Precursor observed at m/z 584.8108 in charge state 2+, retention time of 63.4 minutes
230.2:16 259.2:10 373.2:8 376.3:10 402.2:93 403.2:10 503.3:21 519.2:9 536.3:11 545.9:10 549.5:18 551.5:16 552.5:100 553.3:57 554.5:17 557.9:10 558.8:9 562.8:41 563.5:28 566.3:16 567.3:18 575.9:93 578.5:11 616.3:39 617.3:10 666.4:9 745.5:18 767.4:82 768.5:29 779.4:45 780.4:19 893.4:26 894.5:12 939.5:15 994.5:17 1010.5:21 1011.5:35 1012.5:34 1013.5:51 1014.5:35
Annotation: 666.4 y5, 767.4 y6 +T, 402.2 b2 +(tmt)-GD, 503.3 b3 +T, 616.3 b4 +I, 779.4 b5 +Y, 893.4 b6 +N, 994.5 b7 +T, 373.2 y3-NH3, 259.2 y2-NH3 or a1, 575.9 precursor-H2O^2, 403.2 b2 iso1, 617.3 b4 iso1, 768.5 y6 iso1, 780.4 b5 iso1, 894.5 b6 iso1
Ranking:
* (tmt)-GDTIYNTR [almost certain, 99%]
Mods: a TMT 6/10/11-plex tag on the N-terminus | Monoisotopic mass: 1167.6087 Da | Mass error: -1.4 ppm | Share of listed intensity explained: 46% | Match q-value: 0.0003 | Protein: Elongation factor G, mitochondrial (GFM1, Q96RP9) | Species: Homo sapiens | Order taken from the database: G1-D2

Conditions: Sample: Homo sapiens. The sample was digested using trypsin. Fragmentation by CID; spectra measured on Orbitrap Fusion. Fragments were measured at unit resolution, so match them within 0.5 m/z.